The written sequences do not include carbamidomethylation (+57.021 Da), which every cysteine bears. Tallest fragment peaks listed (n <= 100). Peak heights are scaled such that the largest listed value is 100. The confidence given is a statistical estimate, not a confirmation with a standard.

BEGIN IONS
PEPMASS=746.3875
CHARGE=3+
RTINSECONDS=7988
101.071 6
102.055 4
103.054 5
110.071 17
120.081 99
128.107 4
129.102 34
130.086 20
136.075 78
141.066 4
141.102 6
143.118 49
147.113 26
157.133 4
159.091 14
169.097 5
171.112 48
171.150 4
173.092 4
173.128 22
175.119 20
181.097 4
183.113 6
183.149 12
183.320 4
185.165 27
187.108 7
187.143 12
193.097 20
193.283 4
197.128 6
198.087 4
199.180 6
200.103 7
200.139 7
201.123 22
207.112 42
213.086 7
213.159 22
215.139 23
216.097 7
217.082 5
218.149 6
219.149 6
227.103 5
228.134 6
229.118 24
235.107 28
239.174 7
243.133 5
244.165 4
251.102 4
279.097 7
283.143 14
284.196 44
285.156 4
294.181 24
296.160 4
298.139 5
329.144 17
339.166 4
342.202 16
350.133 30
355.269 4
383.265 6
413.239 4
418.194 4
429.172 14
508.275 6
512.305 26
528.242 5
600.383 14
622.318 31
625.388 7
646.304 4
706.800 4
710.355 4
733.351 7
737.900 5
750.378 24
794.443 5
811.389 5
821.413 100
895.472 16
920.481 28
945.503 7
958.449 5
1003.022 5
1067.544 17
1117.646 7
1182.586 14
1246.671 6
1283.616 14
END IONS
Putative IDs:
1. AVIVEINSQTDFVAQNDVFK 99%
Elemental formula: C100H157N25O33 | Calculated monoisotopic mass: 2236.1376 Da | Precursor mass error: +1.4 ppm | Matched intensity: 61% | Backbone bonds with an ion: 16 of 19 | Order not fixed by the main ion series: A1-V2, N7-Q9
Fragment ions: 147.113 = y1+, 294.181 = y2+, 197.128 = y3++, 508.275 = y4+, 622.318 = y5+, 750.378 = y6+, 821.413 = y7+, 920.481 = y8+, 1067.544 = y9+, 1182.586 = y10+, 1283.616 = y11+, 171.112 = b2+, 284.196 = b3+, 383.265 = b4+, 512.305 = b5+, 625.388 = b6+, 129.102 = y1-H2O+, 130.086 = y1-NH3+, 733.351 = y6-NH3+, 143.118 = a2+, 355.269 = a4+, 185.165 = int. VI-CO, 198.087 = int. SQ-H2O, 200.103 = int. AQ, 200.139 = int. IN-CO, 201.123 = int. VE-CO, 213.159 = int. VI, 215.139 = int. EI-CO, 216.097 = int. SQ, 217.082 = int. TD, 228.134 = int. IN, 229.118 = int. VE, 243.133 = int. EI, 329.144 = int. NDV, 342.202 = int. IVE, 429.172 = int. AQND, 101.071 = Imm-Q, 102.055 = Imm-E, 120.081 = Imm-F

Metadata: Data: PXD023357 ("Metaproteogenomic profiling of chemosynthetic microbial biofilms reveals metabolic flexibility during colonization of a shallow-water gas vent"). Sample conditions: organism: microbial mat metagenome (Epsilon- and Gammaproteobacteria); material: filamentous microbial biofilm; setting: shallow-water marine gas vent, about 3 m depth; extract: total protein, Laemmli buffer and urea, in-gel trypsin digest; method: label-free nanoLC-MS/MS, C18, Q Exactive HF, data-dependent acquisition. Digested with trypsin.